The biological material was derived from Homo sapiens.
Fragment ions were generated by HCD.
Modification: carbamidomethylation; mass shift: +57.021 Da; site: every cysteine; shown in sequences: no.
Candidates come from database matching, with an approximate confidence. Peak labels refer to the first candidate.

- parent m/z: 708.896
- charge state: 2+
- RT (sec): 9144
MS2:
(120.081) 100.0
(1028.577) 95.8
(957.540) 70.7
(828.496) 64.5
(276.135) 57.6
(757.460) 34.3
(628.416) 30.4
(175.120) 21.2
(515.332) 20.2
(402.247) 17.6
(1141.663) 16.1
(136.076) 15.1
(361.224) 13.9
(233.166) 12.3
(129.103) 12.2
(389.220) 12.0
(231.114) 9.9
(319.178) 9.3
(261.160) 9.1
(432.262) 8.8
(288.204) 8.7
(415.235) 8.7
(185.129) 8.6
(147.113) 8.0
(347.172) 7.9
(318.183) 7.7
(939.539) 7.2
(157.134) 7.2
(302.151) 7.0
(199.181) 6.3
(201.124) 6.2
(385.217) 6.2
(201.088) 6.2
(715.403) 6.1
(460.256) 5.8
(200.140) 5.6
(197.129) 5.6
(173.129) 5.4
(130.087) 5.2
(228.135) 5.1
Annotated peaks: 175.120 is y1 +R, 288.204 is y2 +L, 402.247 is y3 +N, 515.332 is y4 +L, 628.416 is y5 +L, 757.460 is y6 +E, 828.496 is y7 +A, 957.540 is y8 +E, 1028.577 is y9 +A, 1141.663 is y10 +L, 276.135 is b3 +AGF, 389.220 is b4 +L, 460.256 is b5 +A, 385.217 is y3-NH3, 361.224 is a4, 432.262 is a5, 157.134 is int(LA-CO), 185.129 is int(LA), 200.140 is int(LN-CO), 201.088 is int(AE), 228.135 is int(LN), 233.166 is int(FL-CO), 261.160 is int(FL), 318.183 is int(GFL), 120.081 is immonium F
Proposed peptides:
1. AGFLAEAELLNLR (confidence 99%)
Mods: none
Elemental formula: C64H105N17O19
From protein: Transketolase (TKT, P29401)